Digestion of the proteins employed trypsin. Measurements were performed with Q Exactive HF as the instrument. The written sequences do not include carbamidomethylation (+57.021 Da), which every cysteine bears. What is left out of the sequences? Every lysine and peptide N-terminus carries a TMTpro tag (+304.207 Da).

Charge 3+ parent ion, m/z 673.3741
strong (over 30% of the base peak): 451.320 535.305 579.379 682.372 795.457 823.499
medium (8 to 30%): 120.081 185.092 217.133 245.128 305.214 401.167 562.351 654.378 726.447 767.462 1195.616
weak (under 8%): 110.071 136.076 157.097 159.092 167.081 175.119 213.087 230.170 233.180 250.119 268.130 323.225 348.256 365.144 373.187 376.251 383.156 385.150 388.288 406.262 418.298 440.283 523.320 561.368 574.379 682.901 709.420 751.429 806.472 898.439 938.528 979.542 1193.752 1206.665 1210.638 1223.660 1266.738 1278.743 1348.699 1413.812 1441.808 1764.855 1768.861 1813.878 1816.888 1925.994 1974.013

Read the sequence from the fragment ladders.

A neutral mass of 2017.100 Da follows from the precursor at m/z 673.3741 with charge 3+.

y series | from C-terminus | start H2O + H+ (19.018):
y1 451.320: +432.302 = K(+304.21)
y2 579.379: +128.059 = Q
y3 726.447: +147.068 = F
y4 823.499: +97.052 = P
y5 938.528: +115.029 = D
y ion 1223.660: +285.132 = maybe E + R, or V + W; order not shown
What remains between the final y ion and the whole peptide (MH+)? 794.45 = a gap that this step does not resolve

b series, N-terminal residue first, counted from a proton (1.007):
b1 406.262: +405.255 = T with the terminal +304.21
b2 535.305: +129.043 = E
b3 682.372: +147.067 = F
b4 795.457: +113.085 = L/I
b6 979.542: +184.085 = maybe P + S; order not shown
b8 1195.616: +216.074 = maybe D + T, or E + S; order not shown

b 979.542 plus y 938.528 differs from the neutral mass plus two protons by 101.05 = T

Result: TEFL[184.085]TDPFQK, incomplete where a mass is shown. L = Leu or Ile.

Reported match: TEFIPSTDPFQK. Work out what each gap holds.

Gap 184.085 -> PS (184.085)
The whole peptide comes to 2017.102 Da, against 2017.100 measured.

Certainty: high, 99%
Peaks accounted for: 120.081 is imm F; 157.097 is internal-PS-CO; 167.081 is internal-PS-H2O; 185.092 is internal-PS; 213.087 is internal-DP; 217.133 is internal-PF-CO; 245.128 is internal-PF; 305.214 is whole tag; 373.187 is internal-PFQ; 401.167 is internal-PSTD; 406.262 is b1; 451.320 is y1; 535.305 is b2; 561.368 is y2-H2O; 562.351 is y2-NH3; 579.379 is y2; 654.378 is a3; 682.372 is b3; 709.420 is y3-NH3; 726.447 is y3; 767.462 is a4; 795.457 is b4; 806.472 is y4-NH3; 823.499 is y4; 938.528 is y5; 979.542 is b6; 1195.616 is b8; 1223.660 is y8